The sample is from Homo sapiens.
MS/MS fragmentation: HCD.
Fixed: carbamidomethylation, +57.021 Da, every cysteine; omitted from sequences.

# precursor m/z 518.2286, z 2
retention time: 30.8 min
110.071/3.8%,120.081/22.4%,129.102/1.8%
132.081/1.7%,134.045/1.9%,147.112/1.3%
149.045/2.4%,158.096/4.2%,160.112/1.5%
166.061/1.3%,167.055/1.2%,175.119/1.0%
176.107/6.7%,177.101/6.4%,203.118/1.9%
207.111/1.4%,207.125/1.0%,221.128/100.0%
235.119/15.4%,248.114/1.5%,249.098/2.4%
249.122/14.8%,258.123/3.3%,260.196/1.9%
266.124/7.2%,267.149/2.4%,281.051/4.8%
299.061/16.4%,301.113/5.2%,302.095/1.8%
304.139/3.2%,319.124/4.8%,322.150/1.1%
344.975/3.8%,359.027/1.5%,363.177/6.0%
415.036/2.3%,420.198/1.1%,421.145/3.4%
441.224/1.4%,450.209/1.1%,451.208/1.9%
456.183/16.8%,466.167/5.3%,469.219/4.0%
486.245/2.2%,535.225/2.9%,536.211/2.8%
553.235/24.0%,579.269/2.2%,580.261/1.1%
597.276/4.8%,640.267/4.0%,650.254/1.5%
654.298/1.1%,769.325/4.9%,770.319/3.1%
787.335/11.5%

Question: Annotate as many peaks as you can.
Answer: 110.071 = immonium H, 120.081 = immonium F, 134.045 = y1, 207.125 = internal PH-CO, 221.128 = a2, 235.119 = internal PH, 249.122 = b2, 266.124 = internal HQ, 301.113 = y3-H2O, 302.095 = y3-NH3, 304.139 = internal SPH-H2O, 319.124 = y3, 322.150 = internal SPH, 363.177 = internal PHQ, 420.198 = internal PHQG, 450.209 = internal SPHQ, 456.183 = y4, 469.219 = internal FSPH, 535.225 = y5-H2O, 536.211 = y5-NH3, 553.235 = y5, 640.267 = y6, 769.325 = y7-H2O, 787.335 = y7

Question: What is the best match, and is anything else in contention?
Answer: TFFSPHQGD
Match confidence: high, 99%
Other contenders: -

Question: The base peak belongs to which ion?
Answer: At m/z 221.128 the ion is a2, which denotes the first 2 residues (TF), charge 1+, minus CO.

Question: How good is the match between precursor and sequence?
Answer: The calculated m/z comes out at 518.2302, for an error of -3.0 ppm.

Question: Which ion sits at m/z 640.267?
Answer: Assignment for m/z 640.267: y6, i.e. the last 6 residues (SPHQGD), charge 1+.

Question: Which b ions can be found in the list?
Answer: b2.